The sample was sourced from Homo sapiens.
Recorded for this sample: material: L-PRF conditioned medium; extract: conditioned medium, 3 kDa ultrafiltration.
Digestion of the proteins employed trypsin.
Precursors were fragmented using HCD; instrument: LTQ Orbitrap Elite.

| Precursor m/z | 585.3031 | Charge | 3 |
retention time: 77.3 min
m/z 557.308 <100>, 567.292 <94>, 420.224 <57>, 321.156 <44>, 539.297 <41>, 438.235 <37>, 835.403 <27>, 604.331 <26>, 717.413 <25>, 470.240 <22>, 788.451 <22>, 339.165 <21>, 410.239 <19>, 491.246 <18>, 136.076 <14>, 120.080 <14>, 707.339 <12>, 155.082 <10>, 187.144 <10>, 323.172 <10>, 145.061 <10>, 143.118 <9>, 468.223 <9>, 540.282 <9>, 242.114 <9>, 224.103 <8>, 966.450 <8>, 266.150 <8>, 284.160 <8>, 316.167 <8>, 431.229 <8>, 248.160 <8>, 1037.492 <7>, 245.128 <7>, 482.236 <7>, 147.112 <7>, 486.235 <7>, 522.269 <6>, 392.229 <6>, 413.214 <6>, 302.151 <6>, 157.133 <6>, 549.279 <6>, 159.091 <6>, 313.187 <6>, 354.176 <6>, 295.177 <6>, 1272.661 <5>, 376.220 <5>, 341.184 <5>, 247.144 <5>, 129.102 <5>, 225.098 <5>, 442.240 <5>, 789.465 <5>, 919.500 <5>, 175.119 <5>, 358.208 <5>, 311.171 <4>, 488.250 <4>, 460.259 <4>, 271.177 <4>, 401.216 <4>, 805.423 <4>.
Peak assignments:
129.102  y1-H2O
145.061  b1
147.112  y1
248.160  y2
316.167  internal MAL
354.176  b6^2+
358.208  y3-H2O
376.220  y3
482.236  b4
491.246  y4
604.331  y5
707.339  b6
717.413  y6
788.451  y7
805.423  y14^2+
835.403  b7
919.500  y8
966.450  b8
1037.492  b9
1272.661  y11
Peptide call: [+43.0058]-TLSHPQQMALLDQTK
Estimated confidence: 0.85
Alternative assignments: n/a
PTMs: carbamylation on the N-terminus
Monoisotopic mass: 1752.8829 Da
Error: +2.6 ppm
Intensity explained: 24%
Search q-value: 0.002
Species: Homo sapiens
Measured neutral mass: 1752.887 Da
Order taken from the database: L2-H4, P5-Q6